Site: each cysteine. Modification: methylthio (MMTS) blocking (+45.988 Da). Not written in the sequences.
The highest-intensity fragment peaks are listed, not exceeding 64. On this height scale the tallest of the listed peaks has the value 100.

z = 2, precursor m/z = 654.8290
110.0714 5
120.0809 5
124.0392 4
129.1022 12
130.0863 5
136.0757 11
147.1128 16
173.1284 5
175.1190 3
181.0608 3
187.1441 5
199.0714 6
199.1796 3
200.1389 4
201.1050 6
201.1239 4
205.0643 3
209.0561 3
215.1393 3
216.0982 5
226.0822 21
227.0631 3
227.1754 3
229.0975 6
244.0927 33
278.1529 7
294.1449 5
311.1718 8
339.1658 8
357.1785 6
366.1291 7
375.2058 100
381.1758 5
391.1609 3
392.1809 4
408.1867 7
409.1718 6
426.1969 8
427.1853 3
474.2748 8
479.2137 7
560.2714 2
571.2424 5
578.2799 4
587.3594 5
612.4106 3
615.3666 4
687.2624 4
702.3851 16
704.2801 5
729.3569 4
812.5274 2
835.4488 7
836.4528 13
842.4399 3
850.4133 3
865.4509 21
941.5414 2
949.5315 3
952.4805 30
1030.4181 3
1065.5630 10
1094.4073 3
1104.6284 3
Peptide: ENLSYDLVPMK [very strong]
PTMs: none; Precursor mass error: +0.2 ppm; Matched intensity: 68%; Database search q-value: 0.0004; Order not shown by the fragments: E1-N2
Ions assigned:
  375.2058 y3
  244.0927 b2
  952.4805 y8
  226.0822 b2-H2O
  865.4509 y7
  702.3851 y6
  147.1128 y1
  129.1022 y1-H2O
  136.0757 immonium Y
  1065.5630 y9
  474.2748 y4
  339.1658 b3-H2O
  426.1969 b4-H2O
  278.1529 y2
  479.2137 int. LSYD
  366.1291 int. SYD
  357.1785 b3
  587.3594 y5
  216.0982 a2
  130.0863 y1-NH3
  173.1284 int. LS-CO
  201.1239 int. LS
  392.1809 int. YDL
  427.1853 b4-NH3
  227.0631 b2-NH3

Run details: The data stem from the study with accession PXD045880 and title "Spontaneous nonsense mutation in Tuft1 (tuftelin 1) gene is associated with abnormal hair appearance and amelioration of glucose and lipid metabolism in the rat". Sampled organism(s): Rattus norvegicus. Protease used: trypsin. Mass spectrometer: Orbitrap Exploris 480. Fragmentation method: HCD.